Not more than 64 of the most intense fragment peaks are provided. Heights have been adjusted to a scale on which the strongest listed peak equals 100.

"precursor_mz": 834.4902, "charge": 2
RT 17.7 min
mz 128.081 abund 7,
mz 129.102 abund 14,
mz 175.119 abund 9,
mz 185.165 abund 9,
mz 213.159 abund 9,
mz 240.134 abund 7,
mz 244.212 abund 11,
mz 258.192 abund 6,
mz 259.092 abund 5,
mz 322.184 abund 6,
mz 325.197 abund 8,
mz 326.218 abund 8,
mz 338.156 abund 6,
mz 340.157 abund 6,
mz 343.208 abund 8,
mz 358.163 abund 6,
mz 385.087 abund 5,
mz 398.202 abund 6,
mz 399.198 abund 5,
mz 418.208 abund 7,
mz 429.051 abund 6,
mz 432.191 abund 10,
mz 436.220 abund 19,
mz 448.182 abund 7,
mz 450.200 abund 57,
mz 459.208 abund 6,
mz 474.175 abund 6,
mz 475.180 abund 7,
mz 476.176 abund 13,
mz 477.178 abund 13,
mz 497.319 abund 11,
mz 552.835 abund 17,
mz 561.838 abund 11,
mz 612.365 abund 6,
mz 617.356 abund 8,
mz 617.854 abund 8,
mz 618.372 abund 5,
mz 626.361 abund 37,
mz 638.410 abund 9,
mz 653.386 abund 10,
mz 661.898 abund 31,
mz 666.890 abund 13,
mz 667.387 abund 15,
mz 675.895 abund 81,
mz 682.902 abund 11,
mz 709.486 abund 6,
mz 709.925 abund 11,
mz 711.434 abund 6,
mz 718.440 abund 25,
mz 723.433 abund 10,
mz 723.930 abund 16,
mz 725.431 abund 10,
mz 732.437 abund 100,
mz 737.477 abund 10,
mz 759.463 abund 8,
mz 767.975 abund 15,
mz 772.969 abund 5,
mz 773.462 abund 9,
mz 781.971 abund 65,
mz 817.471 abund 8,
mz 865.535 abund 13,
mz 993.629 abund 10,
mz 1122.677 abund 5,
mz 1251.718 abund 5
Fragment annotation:
m/z 325.197: b3 +APR
m/z 638.410: b6 +KGK
m/z 737.477: b7 +V
m/z 865.535: b8 +Q
m/z 993.629: b9 +K
m/z 497.319: b9 2+
m/z 1122.677: b10 +E
m/z 561.838: b10 2+
m/z 1251.718: b11 +E
m/z 626.361: b11 2+
m/z 675.895: b12 2+ +V
m/z 732.437: b13 2+ +L
m/z 781.971: b14 2+ +V
m/z 552.835: b10-H2O 2+
m/z 617.356: b11-H2O 2+
m/z 617.854: b11-NH3 2+
m/z 666.890: b12-H2O 2+
m/z 667.387: b12-NH3 2+
m/z 723.433: b13-H2O 2+
m/z 723.930: b13-NH3 2+
m/z 772.969: b14-H2O 2+
m/z 773.462: b14-NH3 2+
m/z 709.486: a7
m/z 185.165: int VL-CO
m/z 213.159: int VL
m/z 259.092: int EE
m/z 358.163: int EEV
Best hit: APRKGKVQKEEVLVS (high)
Formula: C73H130N22O22; Monoisotopic mass: 1666.9730 Da; Precursor mass error: -4.3 ppm; Cleavages seen: 10 of 14; Measured neutral mass: 1666.966 Da; Order not fixed by the main ion series: A1-R3, K4-K6

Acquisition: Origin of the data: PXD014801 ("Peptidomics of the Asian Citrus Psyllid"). Sample organism: Diaphorina citri. Enzyme: none (no digestion step). Note that the instrument was Orbitrap Fusion Lumos.